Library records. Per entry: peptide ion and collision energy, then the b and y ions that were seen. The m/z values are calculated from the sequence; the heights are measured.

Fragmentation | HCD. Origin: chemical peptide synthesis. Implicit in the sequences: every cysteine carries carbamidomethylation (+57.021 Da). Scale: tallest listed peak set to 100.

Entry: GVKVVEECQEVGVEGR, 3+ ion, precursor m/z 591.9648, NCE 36
157.097: 6 "b2" / 175.119: 8 "y1" / 230.629: 1 "y4++" / 232.140: 23 "y2" / 285.192: 4 "b3" /
308.674: 1 "y6++" / 361.183: 15 "y3" / 371.211: 2 "b7++" / 384.261: 18 "b4" / 451.226: 1 "b8++" /
460.251: 10 "y4" / 483.329: 12 "b5" / 517.273: 100 "y5" / 579.777: 1 "b10++" / 612.372: 9 "b6" /
616.341: 52 "y6" / 695.817: 2 "y12++" / 741.414: 9 "b7" / 745.384: 27 "y7" / 873.442: 10 "y8" /
901.445: 4 "b8" / 1029.503: 3 "b9" / 1033.473: 2 "y9" / 1158.546: 3 "b10" / 1162.516: 1 "y10"

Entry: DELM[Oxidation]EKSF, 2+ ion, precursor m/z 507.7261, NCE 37
166.086: 53 "y1" / 245.077: 100 "b2" / 253.118: 24 "y2" / 329.149: 4 "y5++" / 358.161: 20 "b3" /
381.213: 39 "y3" / 385.691: 12 "y6++" / 505.196: 4 "b4" / 510.256: 24 "y4" / 657.291: 47 "y5" /
770.375: 17 "y6" / 849.366: 3 "b7"

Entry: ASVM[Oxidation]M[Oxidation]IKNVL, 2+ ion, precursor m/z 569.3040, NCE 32
132.102: 57 "y1" / 159.076: 39 "b2" / 231.170: 35 "y2" / 258.145: 13 "b3" / 397.201: 12 "b7++" /
405.180: 23 "b4" / 440.735: 19 "y7++" / 454.222: 44 "b8++" / 473.308: 54 "y4" / 490.269: 20 "y8++" /
503.757: 16 "b9++" / 552.216: 23 "b5" / 586.392: 19 "y5" / 665.300: 47 "b6" / 733.428: 31 "y6" /
793.395: 42 "b7" / 880.463: 47 "y7" / 907.438: 100 "b8" / 979.531: 9 "y8" / 1006.506: 22 "b9"

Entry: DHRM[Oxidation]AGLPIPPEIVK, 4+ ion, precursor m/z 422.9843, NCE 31
147.113: 10 "y1" / 246.181: 6 "y2" / 253.093: 2 "b2" / 278.618: 1 "b4++" / 293.184: 3 "y5++" /
314.137: 2 "b5++" / 341.710: 30 "y6++" / 342.648: 42 "b6++" / 359.265: 5 "y3" / 399.190: 100 "b7++" /
409.194: 1 "b3" / 447.716: 40 "b8++" / 488.308: 4 "y4" / 504.258: 6 "b9++" / 585.361: 46 "y5" /
682.413: 56 "y6" / 684.288: 14 "b6" / 797.372: 36 "b7"

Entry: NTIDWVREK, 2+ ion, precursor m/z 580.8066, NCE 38
147.113: 2 "y1" / 216.098: 32 "b2" / 276.155: 2 "y2" / 329.182: 2 "b3" / 359.206: 4 "y5++" /
416.719: 4 "y6++" / 432.257: 13 "y3" / 444.209: 2 "b4" / 473.261: 3 "y7++" / 523.785: 1 "y8++" /
531.325: 20 "y4" / 717.404: 70 "y5" / 832.431: 100 "y6" / 885.458: 1 "b7" / 945.515: 45 "y7" /
1014.500: 1 "b8" / 1046.563: 4 "y8"

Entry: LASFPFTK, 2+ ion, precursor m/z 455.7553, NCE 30
147.113: 4 "y1" / 185.128: 38 "b2" / 246.644: 1 "y4++" / 248.160: 18 "y2" / 272.160: 4 "b3" /
320.179: 1 "y5++" / 395.229: 6 "y3" / 399.213: 1 "y7++" / 492.282: 100 "y4" / 639.350: 14 "y5" /
726.382: 78 "y6" / 797.419: 51 "y7"

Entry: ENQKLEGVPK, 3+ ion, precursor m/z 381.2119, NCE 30
122.586: 2 "y2++" / 147.113: 14 "y1" / 244.166: 100 "y2" / 343.234: 3 "y3" / 372.151: 1 "b3" /
385.742: 4 "y7++" / 400.255: 17 "y4" / 506.793: 1 "y9++" / 529.298: 10 "y5" / 642.382: 6 "y6" /
770.477: 1 "y7"

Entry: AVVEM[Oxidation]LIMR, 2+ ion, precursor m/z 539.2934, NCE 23
171.113: 66 "b2" / 175.119: 32 "y1" / 270.181: 19 "b3" / 306.159: 12 "y2" / 399.224: 14 "b4" /
419.243: 10 "y3" / 454.241: 100 "y7++" / 503.775: 8 "y8++" / 679.363: 51 "y5" / 808.406: 75 "y6" /
907.474: 94 "y7"

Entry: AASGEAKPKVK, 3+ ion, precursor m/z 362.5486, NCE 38
143.081: 41 "b2" / 147.113: 81 "y1" / 246.181: 42 "y2" / 335.734: 5 "y6++" / 374.276: 10 "y3" /
428.766: 8 "y8++" / 471.329: 100 "y4" / 599.424: 14 "y5" / 670.461: 21 "y6" / 799.504: 6 "y7" /
856.525: 8 "y8"

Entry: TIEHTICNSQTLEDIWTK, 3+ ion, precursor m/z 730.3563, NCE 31
147.113: 69 "y1" / 215.139: 54 "b2" / 248.160: 28 "y2" / 434.240: 55 "y3" / 528.743: 52 "b9++" /
547.324: 39 "y4" / 582.288: 29 "b5" / 662.351: 54 "y5" / 695.372: 42 "b6" / 791.393: 88 "y6" /
855.403: 34 "b7" / 904.477: 68 "y7" / 969.446: 42 "b8" / 1005.525: 100 "y8"

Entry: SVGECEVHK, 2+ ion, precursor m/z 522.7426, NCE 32
147.113: 13 "y1" / 187.108: 27 "b2" / 244.129: 6 "b3" / 284.172: 19 "y2" / 336.660: 4 "y5++" /
373.172: 1 "b4" / 383.240: 4 "y3" / 429.692: 26 "y7++" / 479.227: 6 "y8++" / 512.283: 3 "y4" /
672.313: 17 "y5" / 801.356: 7 "y6" / 858.377: 100 "y7" / 898.372: 3 "b8"